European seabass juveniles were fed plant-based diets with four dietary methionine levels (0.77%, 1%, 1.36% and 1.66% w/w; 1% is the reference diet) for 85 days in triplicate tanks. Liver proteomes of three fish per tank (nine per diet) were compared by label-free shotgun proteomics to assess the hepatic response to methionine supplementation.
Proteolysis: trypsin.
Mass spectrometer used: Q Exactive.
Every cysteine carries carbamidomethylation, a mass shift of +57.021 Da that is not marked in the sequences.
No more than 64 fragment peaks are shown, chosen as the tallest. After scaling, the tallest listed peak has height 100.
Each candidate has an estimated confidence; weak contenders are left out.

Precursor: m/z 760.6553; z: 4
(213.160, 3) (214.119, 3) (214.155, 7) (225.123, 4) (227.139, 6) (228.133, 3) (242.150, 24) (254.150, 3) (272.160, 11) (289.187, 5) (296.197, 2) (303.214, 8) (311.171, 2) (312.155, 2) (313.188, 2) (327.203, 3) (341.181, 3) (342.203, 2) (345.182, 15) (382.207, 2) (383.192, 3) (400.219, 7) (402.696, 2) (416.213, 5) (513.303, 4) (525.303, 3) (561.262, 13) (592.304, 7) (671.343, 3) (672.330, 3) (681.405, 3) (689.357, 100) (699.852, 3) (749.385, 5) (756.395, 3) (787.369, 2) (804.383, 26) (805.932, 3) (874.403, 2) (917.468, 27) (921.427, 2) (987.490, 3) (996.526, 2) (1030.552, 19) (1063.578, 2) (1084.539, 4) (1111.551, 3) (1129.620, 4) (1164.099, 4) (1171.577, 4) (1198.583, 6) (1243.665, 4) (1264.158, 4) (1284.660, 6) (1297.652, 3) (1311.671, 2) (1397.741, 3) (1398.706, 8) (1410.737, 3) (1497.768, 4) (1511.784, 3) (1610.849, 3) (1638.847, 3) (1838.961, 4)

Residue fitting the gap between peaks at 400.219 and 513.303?
For a gap of 113.084, the match is leucine or isoleucine (L/I), with residue mass 113.084.

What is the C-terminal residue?
Lysine [K].

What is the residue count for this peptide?
27 amino acid residues.

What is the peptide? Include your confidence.
SALQLSLSDWERPSLLNVLIDPSSDRK (0.99)

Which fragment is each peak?
213.160  int VL
214.119  int NV
214.155  int LQ-CO
228.133  int LN
242.150  int LQ
254.150  b3-H2O
272.160  b3
303.214  y2
313.188  int ALQ
327.203  int LNV
342.203  int LID
345.182  y6++
382.207  b4-H2O
383.192  b4-NH3
400.219  b4
402.696  y7++
513.303  b5
525.303  int PSLLN
592.304  y5
671.343  y6-H2O
672.330  y6-NH3
689.357  y6
756.395  p-NH3++++
804.383  y7
917.468  y8
996.526  b18-H2O++
1030.552  y9
1084.539  b10-NH3
1129.620  y10
1164.099  y20++
1243.665  y11
1264.158  y22++

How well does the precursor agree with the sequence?
By calculation the m/z is 760.6582, which means an error of -3.8 ppm.

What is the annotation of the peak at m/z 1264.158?
m/z 1264.158, ion y22++, the last 22 residues (SLSDWERPSLLNVLIDPSSDRK), charge 2+.

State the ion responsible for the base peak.
m/z 689.357 represents y6, namely the last 6 residues (PSSDRK), charge 1+.

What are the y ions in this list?
y2, y5, y6, y7, y8, y9, y10, y11, y20 and y22.